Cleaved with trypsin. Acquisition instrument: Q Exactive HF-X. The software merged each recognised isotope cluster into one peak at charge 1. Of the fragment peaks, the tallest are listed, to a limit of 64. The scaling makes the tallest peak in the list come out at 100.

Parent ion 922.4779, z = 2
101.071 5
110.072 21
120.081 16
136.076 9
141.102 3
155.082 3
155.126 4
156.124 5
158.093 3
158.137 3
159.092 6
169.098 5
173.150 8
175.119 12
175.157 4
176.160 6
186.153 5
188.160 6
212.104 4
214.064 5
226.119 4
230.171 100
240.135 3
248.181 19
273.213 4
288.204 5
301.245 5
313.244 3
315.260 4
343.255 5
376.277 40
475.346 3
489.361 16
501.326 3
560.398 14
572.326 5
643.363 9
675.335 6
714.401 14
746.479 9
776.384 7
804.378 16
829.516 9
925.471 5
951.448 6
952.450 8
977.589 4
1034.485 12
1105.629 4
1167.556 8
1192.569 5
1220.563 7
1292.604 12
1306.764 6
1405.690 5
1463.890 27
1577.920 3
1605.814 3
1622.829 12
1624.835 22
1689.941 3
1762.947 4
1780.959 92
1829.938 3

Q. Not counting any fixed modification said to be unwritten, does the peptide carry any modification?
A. Yes. To be listed: acetylation on the N-terminus, carbamidomethylation on C1, a TMT 6/10/11-plex tag on K3, oxidation on M6 and a TMT 6/10/11-plex tag on K10.

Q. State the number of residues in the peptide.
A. 10 residues in total.

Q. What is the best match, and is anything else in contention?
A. [+42.0106]-C[+57.0215]DK[+229.1629]EFM[+15.9949]WALK[+229.1629], 99%

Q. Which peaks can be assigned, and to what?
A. {"120.081": "imm F", "159.092": "imm W", "230.171": "cleaved tag", "376.277": "y1", "489.361": "y2", "560.398": "y3", "675.335": "b3", "746.479": "y4", "776.384": "a4", "804.378": "b4", "829.516": "y5-CH4SO", "951.448": "b5", "1034.485": "b6-CH4SO", "1105.629": "y7-CH4SO", "1220.563": "b7-CH4SO", "1577.920": "y9-CH4SO"}

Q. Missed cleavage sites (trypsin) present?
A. 1, after K3.

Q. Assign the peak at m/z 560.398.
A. You are looking at y3 at m/z 560.398, which corresponds to the last 3 residues (ALK), charge 1+.

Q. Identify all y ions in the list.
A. y1, y2, y3 and y4.

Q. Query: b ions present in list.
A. b3, b4 and b5.